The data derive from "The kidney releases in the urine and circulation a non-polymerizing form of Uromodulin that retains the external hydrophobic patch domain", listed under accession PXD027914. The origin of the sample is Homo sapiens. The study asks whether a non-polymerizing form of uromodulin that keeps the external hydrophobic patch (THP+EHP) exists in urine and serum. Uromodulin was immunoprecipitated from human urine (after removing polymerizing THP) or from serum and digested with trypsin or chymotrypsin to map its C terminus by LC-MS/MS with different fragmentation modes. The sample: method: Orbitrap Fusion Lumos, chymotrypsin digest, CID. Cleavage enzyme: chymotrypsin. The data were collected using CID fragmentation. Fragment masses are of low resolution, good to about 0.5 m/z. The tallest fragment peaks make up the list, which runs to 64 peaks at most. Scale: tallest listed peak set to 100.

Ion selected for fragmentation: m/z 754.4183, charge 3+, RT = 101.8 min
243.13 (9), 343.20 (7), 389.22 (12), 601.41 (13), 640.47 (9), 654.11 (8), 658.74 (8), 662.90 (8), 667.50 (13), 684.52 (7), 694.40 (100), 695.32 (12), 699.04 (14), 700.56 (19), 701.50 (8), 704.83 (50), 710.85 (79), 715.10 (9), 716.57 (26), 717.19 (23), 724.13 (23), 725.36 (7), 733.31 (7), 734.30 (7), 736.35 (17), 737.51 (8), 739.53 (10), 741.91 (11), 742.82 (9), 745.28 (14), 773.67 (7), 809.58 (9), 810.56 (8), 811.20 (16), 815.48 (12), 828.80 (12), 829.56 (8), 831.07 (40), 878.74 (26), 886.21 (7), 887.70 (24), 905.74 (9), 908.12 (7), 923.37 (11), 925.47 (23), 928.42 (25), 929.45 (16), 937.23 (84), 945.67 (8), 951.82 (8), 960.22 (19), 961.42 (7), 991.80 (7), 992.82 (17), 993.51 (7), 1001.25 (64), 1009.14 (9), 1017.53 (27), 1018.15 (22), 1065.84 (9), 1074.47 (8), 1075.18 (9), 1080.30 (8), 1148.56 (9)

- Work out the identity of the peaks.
  y3 = 389.22, y5 = 601.41, y6 = 716.57, y7 = 815.48, y13++ = 700.56, y17++ = 960.22, y18++ = 1017.53, y19++ = 1074.47, b3 = 343.20, b10 = 1148.56, b12++ = 667.50, b13++ = 724.13, b14++ = 773.67, b15++ = 831.07, b16++ = 887.70, b17++ = 937.23, b18++ = 1001.25, b19+++ = 710.85, y2-H2O = 243.13, y12-H2O++ = 662.90, b13-H2O++ = 715.10, y16++ or b16-H2O++ = 878.74, b19++ or y19-H2O++ = 1065.84

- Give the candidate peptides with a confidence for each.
  INDYVEKGTQGKIVDLVKEL
Certainty: secure

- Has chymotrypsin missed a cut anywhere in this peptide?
  Missed sites: 2, after Y4 and L16.

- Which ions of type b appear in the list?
  b3, b10, b12, b13, b14, b15, b16, b17, b18 and b19.